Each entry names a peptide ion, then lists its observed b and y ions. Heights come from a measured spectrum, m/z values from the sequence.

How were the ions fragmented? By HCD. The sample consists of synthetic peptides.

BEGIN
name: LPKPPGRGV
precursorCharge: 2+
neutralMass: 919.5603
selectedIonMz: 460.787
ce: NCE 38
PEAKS
118.086 = 2 [y1+]
211.144 = 5 [b2+]
243.145 = 3 [y5++]
291.672 = 26 [y6++]
339.239 = 2 [b3+]
355.719 = 2 [y7++]
388.230 = 2 [y4+]
485.283 = 30 [y5+]
582.336 = 100 [y6+]
710.431 = 16 [y7+]
807.484 = 8 [y8+]
END

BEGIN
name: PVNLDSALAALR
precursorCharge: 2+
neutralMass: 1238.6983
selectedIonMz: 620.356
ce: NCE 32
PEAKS
175.119 = 10 [y1+]
197.128 = 46 [b2+]
288.203 = 3 [y2+]
311.171 = 54 [b3+]
359.240 = 6 [y3+]
424.255 = 7 [b4+]
430.277 = 11 [y4+]
539.282 = 9 [b5+]
543.361 = 11 [y5+]
614.398 = 12 [y6+]
626.314 = 1 [b6+]
697.352 = 1 [b7+]
701.430 = 43 [y7+]
816.457 = 63 [y8+]
929.541 = 28 [y9+]
1043.584 = 100 [y10+]
1142.653 = 19 [y11+]
END

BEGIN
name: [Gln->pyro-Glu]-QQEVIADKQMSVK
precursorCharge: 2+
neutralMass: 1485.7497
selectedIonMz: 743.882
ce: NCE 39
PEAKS
147.113 = 18 [y1+]
240.098 = 89 [b2+]
246.181 = 6 [y2+]
333.213 = 9 [y3+]
369.140 = 100 [b3+]
418.221 = 1 [y7++]
453.739 = 4 [y8++]
464.254 = 15 [y4+]
468.209 = 20 [b4+]
510.281 = 3 [y9++]
581.293 = 4 [b5+]
592.312 = 9 [y5+]
720.407 = 12 [y6+]
835.434 = 9 [y7+]
906.471 = 24 [y8+]
1019.555 = 14 [y9+]
1023.511 = 2 [b9+]
1118.624 = 2 [y10+]
END

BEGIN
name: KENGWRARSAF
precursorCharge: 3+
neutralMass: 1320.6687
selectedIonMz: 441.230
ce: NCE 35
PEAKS
166.086 = 8 [y1+]
237.123 = 1 [y2+]
475.751 = 4 [y8++]
532.773 = 33 [y9++]
551.294 = 4 [y5+]
597.294 = 100 [y10++]
END

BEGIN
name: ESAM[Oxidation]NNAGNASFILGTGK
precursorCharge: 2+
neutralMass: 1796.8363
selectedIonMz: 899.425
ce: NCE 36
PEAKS
147.113 = 13 [y1+]
204.134 = 41 [y2+]
217.082 = 3 [b2+]
288.119 = 12 [b3+]
305.182 = 29 [y3+]
362.203 = 100 [y4+]
435.154 = 7 [b4+]
475.287 = 87 [y5+]
549.197 = 2 [b5+]
588.372 = 28 [y6+]
663.240 = 1 [b6+]
735.440 = 18 [y7+]
822.472 = 22 [y8+]
893.509 = 15 [y9+]
1007.552 = 8 [y10+]
1064.573 = 26 [y11+]
1135.611 = 13 [y12+]
1249.654 = 5 [y13+]
1363.696 = 5 [y14+]
END

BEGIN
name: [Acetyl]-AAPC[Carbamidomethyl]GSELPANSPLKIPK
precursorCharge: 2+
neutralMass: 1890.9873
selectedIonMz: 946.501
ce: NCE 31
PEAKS
147.113 = 8 [y1+]
185.092 = 3 [b2+]
244.166 = 86 [y2+]
282.145 = 5 [b3+]
357.250 = 15 [y3+]
442.175 = 2 [b4+]
485.345 = 5 [y4+]
499.197 = 6 [b5+]
532.827 = 6 [y10++]
586.229 = 4 [b6+]
589.369 = 3 [y11++]
695.481 = 13 [y6+]
725.917 = 4 [y14++]
782.513 = 5 [y7+]
805.932 = 6 [y15++]
828.356 = 4 [b8+]
854.459 = 93 [y16++]
889.977 = 17 [y17++]
896.556 = 5 [y8+]
967.594 = 4 [y9+]
1064.646 = 100 [y10+]
1177.730 = 15 [y11+]
1197.521 = 2 [b12+]
1306.773 = 7 [y12+]
1393.805 = 6 [y13+]
1450.826 = 11 [y14+]
1535.752 = 2 [b15+]
1610.857 = 5 [y15+]
1648.836 = 7 [b16+]
1707.910 = 3 [y16+]
END

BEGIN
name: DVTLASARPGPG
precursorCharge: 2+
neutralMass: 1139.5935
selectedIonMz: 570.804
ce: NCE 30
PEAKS
173.092 = 37 [y2+]
215.103 = 24 [b2+]
230.114 = 6 [y3+]
316.150 = 31 [b3+]
327.166 = 9 [y4+]
413.233 = 4 [y9++]
429.234 = 6 [b4+]
483.267 = 12 [y5+]
500.271 = 6 [b5+]
554.305 = 19 [y6+]
641.337 = 66 [y7+]
712.374 = 100 [y8+]
814.442 = 13 [b8+]
825.458 = 26 [y9+]
926.505 = 20 [y10+]
968.516 = 5 [b10+]
END

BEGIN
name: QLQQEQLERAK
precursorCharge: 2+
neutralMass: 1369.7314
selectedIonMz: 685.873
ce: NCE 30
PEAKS
147.113 = 12 [y1+]
218.150 = 11 [y2+]
242.150 = 39 [b2+]
370.208 = 35 [b3+]
374.251 = 41 [y3+]
437.243 = 3 [y7++]
498.267 = 9 [b4+]
501.272 = 9 [y8++]
503.294 = 40 [y4+]
565.302 = 47 [y9++]
577.302 = 7 [b9++]
612.820 = 32 [b10++]
616.378 = 39 [y5+]
621.844 = 43 [y10++]
627.310 = 14 [b5+]
744.436 = 68 [y6+]
868.452 = 2 [b7+]
873.479 = 75 [y7+]
1001.537 = 100 [y8+]
1129.596 = 98 [y9+]
1153.596 = 7 [b9+]
1242.680 = 9 [y10+]
END

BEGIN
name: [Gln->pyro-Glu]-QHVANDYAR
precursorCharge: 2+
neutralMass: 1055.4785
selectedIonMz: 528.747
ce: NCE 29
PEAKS
175.119 = 5 [y1+]
246.156 = 3 [y2+]
249.098 = 100 [b2+]
348.167 = 47 [b3+]
409.219 = 14 [y3+]
419.204 = 15 [b4+]
473.230 = 2 [y8++]
524.246 = 14 [y4+]
533.247 = 6 [b5+]
638.289 = 31 [y5+]
648.274 = 6 [b6+]
709.326 = 74 [y6+]
808.395 = 37 [y7+]
811.337 = 2 [b7+]
882.374 = 1 [b8+]
END

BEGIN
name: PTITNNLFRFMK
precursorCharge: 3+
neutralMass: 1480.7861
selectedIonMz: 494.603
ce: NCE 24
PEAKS
147.113 = 10 [y1+]
199.108 = 18 [b2+]
312.192 = 1 [b3+]
413.239 = 1 [b4+]
425.222 = 1 [y3+]
478.263 = 3 [y7++]
527.282 = 3 [b5+]
529.293 = 7 [b9++]
535.284 = 4 [y8++]
581.323 = 3 [y4+]
585.808 = 36 [y9++]
602.827 = 13 [b10++]
641.325 = 8 [b6+]
642.350 = 86 [y10++]
692.874 = 100 [y11++]
728.391 = 19 [y5+]
841.475 = 6 [y6+]
955.518 = 1 [y7+]
1069.561 = 1 [y8+]
1170.609 = 4 [y9+]
END